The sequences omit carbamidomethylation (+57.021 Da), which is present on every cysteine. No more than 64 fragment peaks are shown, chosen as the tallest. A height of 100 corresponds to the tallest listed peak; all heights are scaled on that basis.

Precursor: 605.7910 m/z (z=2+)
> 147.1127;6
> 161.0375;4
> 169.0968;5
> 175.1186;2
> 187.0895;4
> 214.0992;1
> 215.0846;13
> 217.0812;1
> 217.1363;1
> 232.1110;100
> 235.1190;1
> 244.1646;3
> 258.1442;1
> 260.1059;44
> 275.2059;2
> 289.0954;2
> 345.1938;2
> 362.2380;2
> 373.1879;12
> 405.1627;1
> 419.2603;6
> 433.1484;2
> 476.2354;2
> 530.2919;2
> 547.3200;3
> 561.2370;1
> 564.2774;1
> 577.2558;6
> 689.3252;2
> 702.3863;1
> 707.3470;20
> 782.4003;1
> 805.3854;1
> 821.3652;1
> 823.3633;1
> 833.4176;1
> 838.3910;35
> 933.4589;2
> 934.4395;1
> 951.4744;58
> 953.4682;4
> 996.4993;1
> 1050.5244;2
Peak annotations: 147.1127 y1, 275.2059 y2, 362.2380 y3, 419.2603 y4, 547.3200 y5, 707.3470 y6, 838.3910 y7, 951.4744 y8, 476.2354 y8++, 1050.5244 y9, 260.1059 b2, 373.1879 b3, 530.2919 y5-NH3, 821.3652 y7-NH3, 933.4589 y8-H2O, 934.4395 y8-NH3, 232.1110 a2, 345.1938 a3, 289.0954 internal-CQ, 405.1627 internal-IMC, 433.1484 internal-CQGS
Candidate: CVIMCQGSKK
Estimated confidence: very strong
Modified residues: only the fixed ones
Chemical formula: C48H87N15O15S3
Mass error: +0.5 ppm
Explained intensity: 84%
Cleavages seen: 9 of 9
From protein: U5 small nuclear ribonucleoprotein 200 kDa helicase (SNRNP200, O75643)
Species: Homo sapiens
Precursor neutral mass: 1209.567 Da

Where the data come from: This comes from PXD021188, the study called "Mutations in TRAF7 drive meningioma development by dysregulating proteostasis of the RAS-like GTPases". Biological source: Homo sapiens. Conditions of this sample: material: primary meningeal cells; extract: tryptic digest, total proteome. Enzyme: trypsin. Measurements were performed with Q Exactive HF as the instrument.